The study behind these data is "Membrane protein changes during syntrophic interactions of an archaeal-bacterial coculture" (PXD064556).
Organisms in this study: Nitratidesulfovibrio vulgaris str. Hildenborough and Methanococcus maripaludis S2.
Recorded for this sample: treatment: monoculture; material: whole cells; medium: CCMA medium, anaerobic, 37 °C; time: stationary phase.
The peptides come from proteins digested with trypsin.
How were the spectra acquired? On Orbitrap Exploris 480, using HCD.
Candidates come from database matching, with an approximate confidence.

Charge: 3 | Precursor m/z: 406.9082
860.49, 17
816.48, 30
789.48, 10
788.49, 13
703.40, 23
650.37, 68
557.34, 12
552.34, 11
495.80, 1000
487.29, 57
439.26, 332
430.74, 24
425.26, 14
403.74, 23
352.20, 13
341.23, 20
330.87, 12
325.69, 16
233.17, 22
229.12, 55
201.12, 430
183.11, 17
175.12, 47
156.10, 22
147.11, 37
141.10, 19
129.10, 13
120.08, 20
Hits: {"DIIARPQHLR": "very strong, 99%"}
PTMs: none
Chemical formula: C53H91N19O14
Error: +2.9 ppm
Share of listed intensity explained: 89%
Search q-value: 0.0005
Measured neutral mass: 1217.703 Da
Order taken from the database: P6-Q7, H8-L9
Marked peaks: 175.12: y1 | 201.12: a2 | 229.12: b2 | 325.69: y5++ | 330.87: y8+++ | 341.23: internal-IAR | 403.74: y6++ | 425.26: y3 | 430.74: y7-NH3++ | 439.26: y7++ | 487.29: y8-NH3++ | 495.80: y8++ | 552.34: y9++ | 650.37: y5 | 860.49: y7-NH3